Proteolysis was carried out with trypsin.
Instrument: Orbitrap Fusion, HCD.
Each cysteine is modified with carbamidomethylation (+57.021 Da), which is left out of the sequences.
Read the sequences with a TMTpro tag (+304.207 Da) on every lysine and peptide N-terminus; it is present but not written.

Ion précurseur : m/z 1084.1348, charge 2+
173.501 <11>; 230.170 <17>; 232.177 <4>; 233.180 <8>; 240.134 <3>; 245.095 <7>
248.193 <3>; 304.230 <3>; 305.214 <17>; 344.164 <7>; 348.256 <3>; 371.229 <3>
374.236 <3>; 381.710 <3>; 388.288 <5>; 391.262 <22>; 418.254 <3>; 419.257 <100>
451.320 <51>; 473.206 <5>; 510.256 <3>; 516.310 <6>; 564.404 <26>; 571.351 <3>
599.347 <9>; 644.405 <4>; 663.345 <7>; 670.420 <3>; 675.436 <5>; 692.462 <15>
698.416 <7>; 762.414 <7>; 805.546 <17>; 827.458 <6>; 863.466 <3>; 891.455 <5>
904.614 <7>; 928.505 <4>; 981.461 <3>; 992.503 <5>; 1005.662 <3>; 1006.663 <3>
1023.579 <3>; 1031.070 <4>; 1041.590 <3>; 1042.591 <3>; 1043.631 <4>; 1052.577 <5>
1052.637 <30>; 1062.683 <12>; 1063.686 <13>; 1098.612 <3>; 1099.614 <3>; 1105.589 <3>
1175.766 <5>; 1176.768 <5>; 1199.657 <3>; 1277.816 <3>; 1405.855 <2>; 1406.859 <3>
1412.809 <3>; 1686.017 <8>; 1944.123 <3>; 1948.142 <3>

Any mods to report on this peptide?
Reportable modification: yes; oxidation on M3.

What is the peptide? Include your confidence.
NPM[Oxidation]VETLGTVLQLK
Chance of being right: 99%

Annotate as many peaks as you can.
internal PM[Oxidation] (245.095), whole tag (305.214), internal PM[Oxidation]V (344.164), internal LGTV (371.229), a1 (391.262), b1 (419.257), y1 (451.320), internal PM[Oxidation]VE (473.206), b2 (516.310), y2 (564.404), b3-CH4SO (599.347), b3 (663.345), y3-NH3 (675.436), y3 (692.462), b4-CH4SO (698.416), b4 (762.414), y4 (805.546), b5-CH4SO (827.458), a5 (863.466), b5 (891.455), y5 (904.614), b6-CH4SO (928.505), b6 (992.503), y6 (1005.662), y6 iso1 (1006.663), b7-CH4SO (1041.590), b7-CH4SO iso1 (1042.591), y7 (1062.683), y7 iso1 (1063.686), b8-CH4SO (1098.612), b8-CH4SO iso1 (1099.614), b7 (1105.589), y8 (1175.766), y8 iso1 (1176.768), b9-CH4SO (1199.657), y10 (1405.855), y10 iso1 (1406.859)

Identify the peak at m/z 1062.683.
That's y7 at m/z 1062.683, in other words the last 7 residues (GTVLQLK), charge 1+.

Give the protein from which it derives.
Tyrosine-protein phosphatase non-receptor type 11 (Ptpn11, P41499), residues 200 to 213.

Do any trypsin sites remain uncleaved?
Missed cleavages: none.